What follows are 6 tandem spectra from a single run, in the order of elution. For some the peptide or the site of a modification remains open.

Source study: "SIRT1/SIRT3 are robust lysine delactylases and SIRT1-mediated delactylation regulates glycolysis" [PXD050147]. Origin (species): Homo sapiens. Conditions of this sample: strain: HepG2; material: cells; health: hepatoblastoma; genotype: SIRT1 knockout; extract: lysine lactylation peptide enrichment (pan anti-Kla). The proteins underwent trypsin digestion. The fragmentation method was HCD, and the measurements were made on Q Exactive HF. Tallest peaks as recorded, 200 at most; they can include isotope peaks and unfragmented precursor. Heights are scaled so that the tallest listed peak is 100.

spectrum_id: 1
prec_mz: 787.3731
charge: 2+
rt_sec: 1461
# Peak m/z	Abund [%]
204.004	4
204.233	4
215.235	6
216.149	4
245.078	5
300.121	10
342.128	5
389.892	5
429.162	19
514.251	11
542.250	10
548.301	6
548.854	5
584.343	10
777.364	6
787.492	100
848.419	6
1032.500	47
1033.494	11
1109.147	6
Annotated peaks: 245.078 is int. DE | 300.121 is b3 | 429.162 is b4 | 514.251 is a5 | 542.250 is b5 | 548.301 is y5 | 777.364 is y8 | 848.419 is y9 | 1032.500 is y11
Best candidate: SPDELPSAGGDGGK[Lactyl]SK (long shot, 35%)

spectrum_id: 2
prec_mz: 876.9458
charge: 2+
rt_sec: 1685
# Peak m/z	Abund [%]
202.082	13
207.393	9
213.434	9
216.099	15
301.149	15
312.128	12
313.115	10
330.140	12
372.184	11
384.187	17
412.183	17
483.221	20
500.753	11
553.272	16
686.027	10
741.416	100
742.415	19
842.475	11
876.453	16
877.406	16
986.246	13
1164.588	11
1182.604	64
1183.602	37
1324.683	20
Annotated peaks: 202.082 is int. SN | 216.099 is b2 | 301.149 is int. SNV | 312.128 is b3-H2O | 313.115 is b3-NH3 | 330.140 is b3 | 412.183 is b4-NH3 | 483.221 is b5-NH3 | 553.272 is b6-H2O | 741.416 is y6 | 742.415 is y6 iso1 | 842.475 is y7 | 1164.588 is y11-H2O | 1182.604 is y11 | 1183.602 is y11 iso1 | 1324.683 is y13
Best candidate: QSNVAAPGDATPPAEK[Lactyl]K (toss-up, 40%)

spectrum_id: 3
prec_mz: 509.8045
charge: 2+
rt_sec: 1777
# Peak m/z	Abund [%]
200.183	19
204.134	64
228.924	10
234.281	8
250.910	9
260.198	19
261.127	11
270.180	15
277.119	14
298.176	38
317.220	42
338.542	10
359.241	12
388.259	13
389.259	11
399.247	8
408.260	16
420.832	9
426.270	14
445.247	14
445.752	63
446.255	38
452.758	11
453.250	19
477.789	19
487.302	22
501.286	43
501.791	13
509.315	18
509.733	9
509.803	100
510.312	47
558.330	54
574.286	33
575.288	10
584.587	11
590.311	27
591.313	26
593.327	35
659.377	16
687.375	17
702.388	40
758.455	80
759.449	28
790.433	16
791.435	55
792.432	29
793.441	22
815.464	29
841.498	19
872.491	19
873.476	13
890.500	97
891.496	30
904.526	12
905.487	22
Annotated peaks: none
Best candidate: not identified

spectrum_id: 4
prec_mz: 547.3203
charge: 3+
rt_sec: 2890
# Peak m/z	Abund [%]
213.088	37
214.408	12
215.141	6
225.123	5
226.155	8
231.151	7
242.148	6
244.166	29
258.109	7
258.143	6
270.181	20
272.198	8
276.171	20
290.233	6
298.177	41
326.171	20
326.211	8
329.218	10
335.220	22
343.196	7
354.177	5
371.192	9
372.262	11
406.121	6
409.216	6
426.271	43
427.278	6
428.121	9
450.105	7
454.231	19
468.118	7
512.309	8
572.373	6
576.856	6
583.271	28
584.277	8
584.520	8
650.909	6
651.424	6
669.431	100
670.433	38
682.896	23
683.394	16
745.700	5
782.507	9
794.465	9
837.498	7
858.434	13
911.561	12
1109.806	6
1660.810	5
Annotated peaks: 226.155 is y2-H2O | 244.166 is y2 | 276.171 is b2 | 326.171 is int. PDI | 335.220 is y5++ | 371.192 is int. IQE | 372.262 is y3 | 426.271 is int. PK[Lactyl]K | 427.278 is int. PK[Lactyl]K iso1 | 454.231 is int. PDIQ | 572.373 is y4 | 576.856 is y9++ | 583.271 is int. PDIQE | 584.277 is int. PDIQE iso1 | 669.431 is y5 | 670.433 is y5 iso1 | 682.896 is y11++ | 683.394 is y11++ iso1 | 782.507 is y6 | 858.434 is b7 | 911.561 is y7
Best candidate: FKPDIQEIPK[Lactyl]KPK (likely, 80%); else FKPDIQEIPKK[Lactyl]PK (long shot, 10%)

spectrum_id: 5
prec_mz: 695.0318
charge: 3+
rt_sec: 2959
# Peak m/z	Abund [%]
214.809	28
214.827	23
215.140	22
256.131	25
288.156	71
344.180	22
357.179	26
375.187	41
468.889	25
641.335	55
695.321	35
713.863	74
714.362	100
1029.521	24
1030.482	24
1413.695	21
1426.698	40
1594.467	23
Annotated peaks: 256.131 is int. SAP | 288.156 is b2 | 357.179 is b3-H2O | 375.187 is b3 | 713.863 is y13++ | 714.362 is y13++ iso1 | 1029.521 is y8
Best candidate: SK[Lactyl]SAPLPSAAAHQQQLYGR picked at isotope +1 (toss-up, 40%)

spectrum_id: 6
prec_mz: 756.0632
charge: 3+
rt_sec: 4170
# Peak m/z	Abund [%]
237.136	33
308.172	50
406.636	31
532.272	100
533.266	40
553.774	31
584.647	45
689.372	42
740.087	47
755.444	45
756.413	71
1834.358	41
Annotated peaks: 237.136 is b2 | 308.172 is b3 | 532.272 is y6 | 553.774 is y10++ | 689.372 is b7
Best candidate: VHAPGLNLSGVGGK[Lactyl]M[Oxidation]QVGGDGVK picked at isotope +1 (toss-up, 40%)